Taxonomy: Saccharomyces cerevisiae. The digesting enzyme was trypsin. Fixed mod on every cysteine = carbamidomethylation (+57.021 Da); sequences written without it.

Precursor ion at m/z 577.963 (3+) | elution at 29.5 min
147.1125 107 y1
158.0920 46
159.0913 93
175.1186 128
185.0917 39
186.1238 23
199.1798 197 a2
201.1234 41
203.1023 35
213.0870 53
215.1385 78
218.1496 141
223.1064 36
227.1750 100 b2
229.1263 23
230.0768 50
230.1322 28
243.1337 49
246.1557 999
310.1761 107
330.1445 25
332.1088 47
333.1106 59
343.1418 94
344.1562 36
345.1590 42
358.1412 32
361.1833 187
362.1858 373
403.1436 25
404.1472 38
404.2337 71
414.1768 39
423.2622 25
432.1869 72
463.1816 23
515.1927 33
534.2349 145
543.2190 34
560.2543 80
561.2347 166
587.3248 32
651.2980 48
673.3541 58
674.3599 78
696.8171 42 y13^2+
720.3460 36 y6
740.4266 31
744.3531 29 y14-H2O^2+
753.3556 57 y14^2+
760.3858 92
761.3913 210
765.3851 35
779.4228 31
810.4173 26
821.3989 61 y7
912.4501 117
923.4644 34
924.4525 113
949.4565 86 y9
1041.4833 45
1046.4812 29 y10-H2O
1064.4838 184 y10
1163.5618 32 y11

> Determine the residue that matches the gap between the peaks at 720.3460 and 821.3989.
They sit 101.0529 apart, and that matches threonine (T) (residue mass 101.0477).

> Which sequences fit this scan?
LLLDNVDGATNSDKEK (99%)